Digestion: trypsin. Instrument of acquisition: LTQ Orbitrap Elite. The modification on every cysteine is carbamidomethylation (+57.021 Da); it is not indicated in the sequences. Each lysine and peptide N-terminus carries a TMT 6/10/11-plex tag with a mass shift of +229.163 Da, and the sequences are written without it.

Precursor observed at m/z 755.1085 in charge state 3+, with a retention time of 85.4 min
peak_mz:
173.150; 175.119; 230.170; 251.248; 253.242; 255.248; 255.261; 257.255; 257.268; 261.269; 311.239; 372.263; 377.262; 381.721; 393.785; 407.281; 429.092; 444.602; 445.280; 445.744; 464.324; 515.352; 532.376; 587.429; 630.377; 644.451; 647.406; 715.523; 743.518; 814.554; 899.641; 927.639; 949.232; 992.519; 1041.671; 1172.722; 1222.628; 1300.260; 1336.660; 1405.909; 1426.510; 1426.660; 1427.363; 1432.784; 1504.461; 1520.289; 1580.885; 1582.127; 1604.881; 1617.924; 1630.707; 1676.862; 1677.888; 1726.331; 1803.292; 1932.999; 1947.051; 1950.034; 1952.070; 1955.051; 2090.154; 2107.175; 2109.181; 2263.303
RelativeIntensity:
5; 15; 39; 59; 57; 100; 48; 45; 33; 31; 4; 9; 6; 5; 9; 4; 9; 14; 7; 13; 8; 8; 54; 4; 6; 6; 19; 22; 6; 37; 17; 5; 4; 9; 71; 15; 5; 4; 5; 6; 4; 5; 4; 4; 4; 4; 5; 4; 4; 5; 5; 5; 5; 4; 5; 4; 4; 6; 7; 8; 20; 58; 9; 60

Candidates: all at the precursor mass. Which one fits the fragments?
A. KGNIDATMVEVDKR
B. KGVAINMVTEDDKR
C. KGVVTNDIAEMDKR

Answer: B
Matched fragment ions of the b and y series: 6 for A, 16 for B and 9 for C.

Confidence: 99%
Peaks accounted for:
y1	175.12
cleaved tag	230.17
b3(2+)	372.26
y4(2+)	381.72
b5(2+)	464.32
y2-17	515.35
y2	532.38
b1	587.43
y3-17	630.38
b2	644.45
y3	647.41
a3	715.52
b3	743.52
b4	814.55
a5	899.64
b5	927.64
y6	992.52
b6	1041.67
b7	1172.72
y8	1222.63
y9	1336.66
p	2263.30